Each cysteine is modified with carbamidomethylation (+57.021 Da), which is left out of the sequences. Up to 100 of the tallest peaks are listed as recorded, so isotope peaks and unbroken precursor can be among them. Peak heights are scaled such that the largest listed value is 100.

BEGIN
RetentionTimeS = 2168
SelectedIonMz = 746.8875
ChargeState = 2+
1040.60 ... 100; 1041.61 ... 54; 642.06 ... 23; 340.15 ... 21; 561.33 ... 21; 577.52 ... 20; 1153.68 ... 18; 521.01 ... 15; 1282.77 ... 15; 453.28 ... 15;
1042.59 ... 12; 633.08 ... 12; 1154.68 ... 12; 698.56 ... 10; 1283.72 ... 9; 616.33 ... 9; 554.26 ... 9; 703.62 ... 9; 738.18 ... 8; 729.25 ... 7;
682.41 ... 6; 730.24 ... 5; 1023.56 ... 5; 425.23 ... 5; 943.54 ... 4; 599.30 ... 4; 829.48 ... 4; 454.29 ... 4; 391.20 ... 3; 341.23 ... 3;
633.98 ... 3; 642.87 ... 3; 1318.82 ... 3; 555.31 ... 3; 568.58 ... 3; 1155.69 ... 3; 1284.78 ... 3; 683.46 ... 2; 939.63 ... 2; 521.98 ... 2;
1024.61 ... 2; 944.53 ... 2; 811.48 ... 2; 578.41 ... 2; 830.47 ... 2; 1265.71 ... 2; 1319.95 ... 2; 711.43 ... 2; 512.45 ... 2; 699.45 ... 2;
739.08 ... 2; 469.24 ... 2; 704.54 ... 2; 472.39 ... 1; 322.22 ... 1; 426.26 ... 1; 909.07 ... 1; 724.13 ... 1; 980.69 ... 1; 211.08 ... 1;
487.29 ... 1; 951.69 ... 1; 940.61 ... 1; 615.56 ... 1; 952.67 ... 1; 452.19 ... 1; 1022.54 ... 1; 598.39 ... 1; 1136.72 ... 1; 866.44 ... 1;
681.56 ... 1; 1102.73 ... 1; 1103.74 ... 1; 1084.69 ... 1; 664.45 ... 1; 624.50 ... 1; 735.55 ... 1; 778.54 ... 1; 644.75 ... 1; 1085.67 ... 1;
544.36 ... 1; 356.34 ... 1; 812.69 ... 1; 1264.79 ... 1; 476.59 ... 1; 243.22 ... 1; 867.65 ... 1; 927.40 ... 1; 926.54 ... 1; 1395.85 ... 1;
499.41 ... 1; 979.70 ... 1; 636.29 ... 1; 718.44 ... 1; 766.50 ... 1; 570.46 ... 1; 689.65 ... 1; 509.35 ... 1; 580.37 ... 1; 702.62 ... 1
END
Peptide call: PIELPNFKYSER (0.99)
Modified residues: none; Formula: C69H105N17O20; Calculated monoisotopic mass: 1491.7722 Da; Bonds covered: 10 of 11; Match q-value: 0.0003; Protein match: Dihydrolipoyl dehydrogenase (pdhD, P21880); Position in protein: 151-162; Organism: Bacillus subtilis; Precursor neutral mass: 1491.760 Da
Peak assignments:
b3	340.15
y3	391.20
a4	425.23
b4	453.28
b4+i	454.29
y8^2	521.01
y4	554.26
y4+i	555.31
y9^2	577.52
y10-H2O^2	633.08
y10^2	642.06
y5	682.41
y5+i	683.46
y11^2	698.56
precursor-H2O^2	738.18
y6	829.48
y6+i	830.47
b8	939.63
b8+i	940.61
y7	943.54
y7+i	944.53
y8-NH3	1023.56
y8-NH3+i	1024.61
y8	1040.60
y8+i	1041.61
y9	1153.68
y9+i	1154.68
y10	1282.77
y10+i	1283.72
b11	1318.82
b11+i	1319.95

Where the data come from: This one is from Bacillus subtilis subsp. subtilis str. 168. Sample conditions: strain: 168 trp+; material: cells (intracellular proteins); extract: Arg-C digest; method: LTQ Orbitrap Elite, CID. Ion dissociation was performed by CID. Low-resolution MS/MS; allow 0.5 m/z on fragment masses.